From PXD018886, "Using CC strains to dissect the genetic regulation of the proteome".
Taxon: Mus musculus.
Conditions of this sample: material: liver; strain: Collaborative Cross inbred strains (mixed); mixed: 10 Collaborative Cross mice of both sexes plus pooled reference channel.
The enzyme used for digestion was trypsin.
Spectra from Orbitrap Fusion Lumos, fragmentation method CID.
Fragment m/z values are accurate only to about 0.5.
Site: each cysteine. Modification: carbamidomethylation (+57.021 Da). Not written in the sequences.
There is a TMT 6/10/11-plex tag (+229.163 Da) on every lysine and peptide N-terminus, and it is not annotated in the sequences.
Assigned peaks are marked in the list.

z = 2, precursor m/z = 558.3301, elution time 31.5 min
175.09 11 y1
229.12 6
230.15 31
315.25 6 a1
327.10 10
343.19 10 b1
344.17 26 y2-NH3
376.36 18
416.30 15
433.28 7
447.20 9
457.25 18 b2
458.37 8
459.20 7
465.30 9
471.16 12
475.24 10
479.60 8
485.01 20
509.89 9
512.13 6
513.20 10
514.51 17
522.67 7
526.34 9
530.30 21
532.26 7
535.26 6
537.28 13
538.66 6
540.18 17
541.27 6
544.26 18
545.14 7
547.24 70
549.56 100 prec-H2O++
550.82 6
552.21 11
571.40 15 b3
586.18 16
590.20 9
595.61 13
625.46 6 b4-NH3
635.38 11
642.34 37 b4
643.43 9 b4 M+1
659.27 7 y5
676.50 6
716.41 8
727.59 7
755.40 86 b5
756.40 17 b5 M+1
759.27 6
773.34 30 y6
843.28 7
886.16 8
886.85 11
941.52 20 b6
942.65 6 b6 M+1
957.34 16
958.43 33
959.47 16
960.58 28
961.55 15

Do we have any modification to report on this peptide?
Modifications to report: none.

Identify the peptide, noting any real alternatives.
LNNAIWR (confident, 98%)

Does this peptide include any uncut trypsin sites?
No missed sites.

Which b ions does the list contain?
b1, b2, b3, b4, b5 and b6.